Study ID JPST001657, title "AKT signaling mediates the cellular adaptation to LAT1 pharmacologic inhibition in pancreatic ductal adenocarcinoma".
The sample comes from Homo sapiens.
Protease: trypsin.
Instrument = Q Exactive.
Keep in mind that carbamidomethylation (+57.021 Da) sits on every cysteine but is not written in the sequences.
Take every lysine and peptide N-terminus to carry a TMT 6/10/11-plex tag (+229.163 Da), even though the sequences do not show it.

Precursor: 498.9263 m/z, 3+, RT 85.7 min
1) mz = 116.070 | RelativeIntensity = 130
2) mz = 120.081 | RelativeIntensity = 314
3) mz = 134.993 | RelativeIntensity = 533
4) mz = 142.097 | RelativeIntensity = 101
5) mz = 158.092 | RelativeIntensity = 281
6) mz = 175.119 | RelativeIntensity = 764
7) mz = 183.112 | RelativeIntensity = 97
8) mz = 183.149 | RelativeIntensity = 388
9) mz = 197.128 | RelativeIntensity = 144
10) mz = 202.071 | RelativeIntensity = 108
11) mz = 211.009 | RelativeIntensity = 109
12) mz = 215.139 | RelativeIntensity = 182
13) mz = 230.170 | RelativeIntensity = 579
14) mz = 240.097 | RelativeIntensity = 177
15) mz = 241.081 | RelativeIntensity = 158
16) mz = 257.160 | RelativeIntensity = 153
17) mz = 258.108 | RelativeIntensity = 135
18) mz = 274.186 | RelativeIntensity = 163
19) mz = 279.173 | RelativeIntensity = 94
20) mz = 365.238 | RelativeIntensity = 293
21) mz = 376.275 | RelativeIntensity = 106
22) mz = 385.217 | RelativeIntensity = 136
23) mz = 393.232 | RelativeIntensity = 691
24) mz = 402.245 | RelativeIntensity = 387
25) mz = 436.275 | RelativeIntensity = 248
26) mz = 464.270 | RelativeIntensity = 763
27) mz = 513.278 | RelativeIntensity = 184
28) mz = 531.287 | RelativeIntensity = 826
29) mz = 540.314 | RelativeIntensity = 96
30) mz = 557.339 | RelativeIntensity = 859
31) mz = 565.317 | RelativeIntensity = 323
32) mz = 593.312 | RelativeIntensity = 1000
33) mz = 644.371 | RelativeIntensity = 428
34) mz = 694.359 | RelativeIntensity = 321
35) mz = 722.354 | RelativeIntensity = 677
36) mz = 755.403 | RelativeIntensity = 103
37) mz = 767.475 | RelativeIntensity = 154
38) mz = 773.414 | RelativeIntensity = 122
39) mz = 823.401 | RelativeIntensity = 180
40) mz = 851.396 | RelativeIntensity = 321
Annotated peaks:
- y1, 175.119
- y2, 274.186
- y3, 402.245
- y4, 531.287
- y5, 644.371
- y6, 773.414
- b1, 393.232
- b2, 464.270
- b3, 593.312
- b4, 722.354
- b5, 851.396
- y1-17, 158.092
- y2-17, 257.160
- y3-17, 385.217
- y4-18, 513.278
- y6-18, 755.403
- a1, 365.238
- a2, 436.275
- a3, 565.317
- a4, 694.359
- a5, 823.401
- int EQ-18, 240.097
- int EQ, 258.108
- whole tag, 230.170
Proposed sequence: YAEEELEQVR, 0.99
PTMs: only the fixed ones; Chemical formula: C62[13C]4H104N15[15N]O23; Monoisotopic mass: 1493.7565 Da; Error: +0.4 ppm; Bonds covered: 9 of 9; Source protein: Stromal interaction molecule 1 (STIM1, Q13586); Residues: 316-325; Species: Homo sapiens; Order not fixed by the main ion series: none